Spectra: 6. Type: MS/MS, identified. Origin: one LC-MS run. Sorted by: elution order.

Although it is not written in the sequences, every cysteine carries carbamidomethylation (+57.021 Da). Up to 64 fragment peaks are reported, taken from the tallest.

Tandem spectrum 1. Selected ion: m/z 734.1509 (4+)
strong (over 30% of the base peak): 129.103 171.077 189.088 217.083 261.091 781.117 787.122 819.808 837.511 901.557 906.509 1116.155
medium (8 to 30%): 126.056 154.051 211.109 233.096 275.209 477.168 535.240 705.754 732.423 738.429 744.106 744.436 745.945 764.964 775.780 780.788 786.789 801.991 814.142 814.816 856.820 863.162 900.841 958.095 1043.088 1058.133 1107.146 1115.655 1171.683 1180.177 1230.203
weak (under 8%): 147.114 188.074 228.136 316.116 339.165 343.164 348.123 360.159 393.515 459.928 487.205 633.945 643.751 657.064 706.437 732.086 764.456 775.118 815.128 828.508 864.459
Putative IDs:
- SEMEVQDAELKALLQSSASRKTQKKK (90%)
Mods: none
Precursor error: +3.2 ppm
Organism: Homo sapiens
Observed mass: 2932.574 Da
Interpreted peaks:
147.114: y(1)+
275.209: y(2)+
801.991: y(14)++
837.511: y(15)++
901.557: y(16)++
958.095: y(17)++
1058.133: y(19)++
1115.655: y(20)++
744.106: y(20)+++
786.789: y(21)+++
819.808: y(22)+++
906.509: y(24)+++
217.083: b(2)+
348.123: b(3)+
477.168: b(4)+
129.103: y(1)-H2O+
828.508: y(15)-H2O++
1107.146: y(20)-NH3++
189.088: a(2)+
316.116: internal DAE
343.164: internal VQD
360.159: internal MEV
744.436: y(20)+++ isotope
787.122: y(21)+++ isotope
1116.155: y(20)++ isotope

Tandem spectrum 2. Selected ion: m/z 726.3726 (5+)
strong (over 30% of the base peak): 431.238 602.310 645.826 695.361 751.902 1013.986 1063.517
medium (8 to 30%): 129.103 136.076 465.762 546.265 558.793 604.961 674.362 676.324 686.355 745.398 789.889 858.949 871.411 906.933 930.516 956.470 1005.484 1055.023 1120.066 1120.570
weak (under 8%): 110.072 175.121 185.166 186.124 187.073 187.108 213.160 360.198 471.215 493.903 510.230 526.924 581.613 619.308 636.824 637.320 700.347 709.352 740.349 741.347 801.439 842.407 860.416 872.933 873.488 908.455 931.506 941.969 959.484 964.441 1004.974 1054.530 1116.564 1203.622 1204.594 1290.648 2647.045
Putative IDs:
- KDHEKAEFEVHEVYAVDVLVSSGEGKAKDAGQR (99%)
Mods: none
Precursor error: +8.3 ppm
Organism: Homo sapiens
Observed mass: 3626.827 Da
Interpreted peaks:
175.121: y(1)+
360.198: y(3)+
431.238: y(4)+
546.265: y(5)+
674.362: y(6)+
745.398: y(7)+
873.488: y(8)+
930.516: y(9)+
465.762: y(9)++
558.793: y(11)++
1203.622: y(12)+
602.310: y(12)++
1290.648: y(13)+
645.826: y(13)++
695.361: y(14)++
751.902: y(15)++
801.439: y(16)++
858.949: y(17)++
510.230: b(4)+
740.349: b(12)++
493.903: b(12)+++
789.889: b(13)++
526.924: b(13)+++
871.411: b(14)++
906.933: b(15)++
604.961: b(15)+++
956.470: b(16)++
1013.986: b(17)++
676.324: b(17)+++
1063.517: b(18)++
1120.066: b(19)++
636.824: y(13)-H2O++
637.320: y(13)-NH3++
686.355: y(14)-H2O++
1004.974: b(17)-H2O++
1204.594: b(21)-NH3++
185.166: internal VL-CO
186.124: internal GK
187.073: internal GE
187.108: internal VS
213.160: internal VL
110.072: imm(H)
136.076: imm(Y)
1120.570: b(19)++ isotope

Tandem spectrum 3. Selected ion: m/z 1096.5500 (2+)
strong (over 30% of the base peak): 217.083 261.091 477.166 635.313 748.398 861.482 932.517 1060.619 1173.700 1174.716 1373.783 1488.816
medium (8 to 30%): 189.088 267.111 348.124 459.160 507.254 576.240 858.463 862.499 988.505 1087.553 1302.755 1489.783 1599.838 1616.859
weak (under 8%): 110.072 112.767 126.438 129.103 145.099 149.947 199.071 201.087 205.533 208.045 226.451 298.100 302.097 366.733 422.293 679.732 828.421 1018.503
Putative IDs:
- SEMEVQDAELKALLQSSASR (99%)
Mods: none
Precursor error: +2.9 ppm
Organism: Homo sapiens
Observed mass: 2191.085 Da
Interpreted peaks:
507.254: y(5)+
635.313: y(6)+
748.398: y(7)+
861.482: y(8)+
932.517: y(9)+
1060.619: y(10)+
1173.700: y(11)+
1302.755: y(12)+
1373.783: y(13)+
1488.816: y(14)+
1616.859: y(15)+
858.463: y(16)++
988.505: y(18)++
217.083: b(2)+
348.124: b(3)+
477.166: b(4)+
576.240: b(5)+
1599.838: y(15)-NH3+
199.071: b(2)-H2O+
459.160: b(4)-H2O+
189.088: a(2)+
1087.553: precursor-H2O++
201.087: internal AE
261.091: internal EM

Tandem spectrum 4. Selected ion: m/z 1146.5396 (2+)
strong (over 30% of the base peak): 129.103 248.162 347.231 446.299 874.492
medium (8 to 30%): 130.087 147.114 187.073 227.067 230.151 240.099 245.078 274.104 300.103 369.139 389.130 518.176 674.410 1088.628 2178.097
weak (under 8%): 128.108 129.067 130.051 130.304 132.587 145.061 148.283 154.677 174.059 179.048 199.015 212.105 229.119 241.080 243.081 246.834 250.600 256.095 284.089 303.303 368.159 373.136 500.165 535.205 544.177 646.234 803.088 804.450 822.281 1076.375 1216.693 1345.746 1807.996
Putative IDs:
- [Acetyl]-MSGEDEQQEQTIAEDLVVTK (99%)
Mods: acetylation on the N-terminus
Precursor error: +7.5 ppm
Organism: Homo sapiens
Observed mass: 2291.065 Da
Interpreted peaks:
147.114: y(1)+
248.162: y(2)+
347.231: y(3)+
446.299: y(4)+
674.410: y(6)+
874.492: y(8)+
1088.628: y(10)+
1216.693: y(11)+
174.059: b(1)+
129.103: y(1)-H2O+
130.087: y(1)-NH3+
230.151: y(2)-H2O+
243.081: b(2)-H2O+
300.103: b(3)-H2O+
544.177: b(5)-H2O+
145.061: internal SG
187.073: internal GE
227.067: internal ED-H2O
229.119: internal DL
245.078: internal ED
256.095: internal SGE-H2O
274.104: internal SGE
373.136: internal DEQ
389.130: internal SGED

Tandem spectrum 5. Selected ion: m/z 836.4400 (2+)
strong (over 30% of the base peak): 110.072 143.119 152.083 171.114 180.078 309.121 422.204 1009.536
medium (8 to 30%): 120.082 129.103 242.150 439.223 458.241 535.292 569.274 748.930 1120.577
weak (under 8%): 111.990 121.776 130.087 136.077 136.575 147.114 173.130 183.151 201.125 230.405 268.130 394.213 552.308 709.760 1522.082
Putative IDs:
- [Acetyl]-HELLQPFNVLYEK (90%)
Mods: acetylation on the N-terminus
Precursor error: -0.8 ppm
Organism: Homo sapiens
Observed mass: 1670.865 Da
Interpreted peaks:
147.114: y(1)+
439.223: y(3)+
552.308: y(4)+
1009.536: y(8)+
180.078: b(1)+
309.121: b(2)+
422.204: b(3)+
535.292: b(4)+
1120.577: b(9)+
129.103: y(1)-H2O+
130.087: y(1)-NH3+
152.083: a(1)+
394.213: a(3)+
242.150: internal LQ
458.241: internal PFNV
110.072: imm(H)
120.082: imm(F)
136.077: imm(Y)

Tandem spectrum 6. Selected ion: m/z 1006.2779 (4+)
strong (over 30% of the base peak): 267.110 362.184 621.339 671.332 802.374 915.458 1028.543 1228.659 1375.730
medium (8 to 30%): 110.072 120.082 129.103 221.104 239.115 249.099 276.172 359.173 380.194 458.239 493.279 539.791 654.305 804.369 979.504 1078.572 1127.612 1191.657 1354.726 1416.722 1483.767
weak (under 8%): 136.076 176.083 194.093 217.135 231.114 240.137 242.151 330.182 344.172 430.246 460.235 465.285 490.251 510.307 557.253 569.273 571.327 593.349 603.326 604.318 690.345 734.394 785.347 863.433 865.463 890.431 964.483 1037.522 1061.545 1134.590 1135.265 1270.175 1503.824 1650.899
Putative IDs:
- HELLQPFNVLYEKEGEFVAQFKFTVLLMPNGPMR (99%)
Mods: none
Precursor error: +4.7 ppm
Organism: Homo sapiens
Observed mass: 4021.082 Da
Interpreted peaks:
460.235: y(4)+
671.332: y(6)+
802.374: y(7)+
915.458: y(8)+
1028.543: y(9)+
1127.612: y(10)+
1228.659: y(11)+
1375.730: y(12)+
1503.824: y(13)+
1650.899: y(14)+
1270.175: y(22)++
1134.590: y(29)+++
267.110: b(2)+
380.194: b(3)+
493.279: b(4)+
621.339: b(5)+
865.463: b(7)+
979.504: b(8)+
490.251: b(8)++
1078.572: b(9)+
539.791: b(9)++
1191.657: b(10)+
1354.726: b(11)+
1483.767: b(12)+
1037.522: b(17)++
557.253: y(5)-NH3+
654.305: y(6)-NH3+
785.347: y(7)-NH3+
249.099: b(2)-H2O+
362.184: b(3)-H2O+
603.326: b(5)-H2O+
604.318: b(5)-NH3+
1061.545: b(9)-NH3+
239.115: a(2)+
465.285: a(4)+
242.151: internal LQ
276.172: internal FK
359.173: internal PFN
458.239: internal PFNV
571.327: internal PFNVL
734.394: internal PFNVLY
110.072: imm(H)
120.082: imm(F)
136.076: imm(Y)

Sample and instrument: The sample was prepared from Homo sapiens. Protein digestion was performed with trypsin. Ion dissociation was performed by HCD.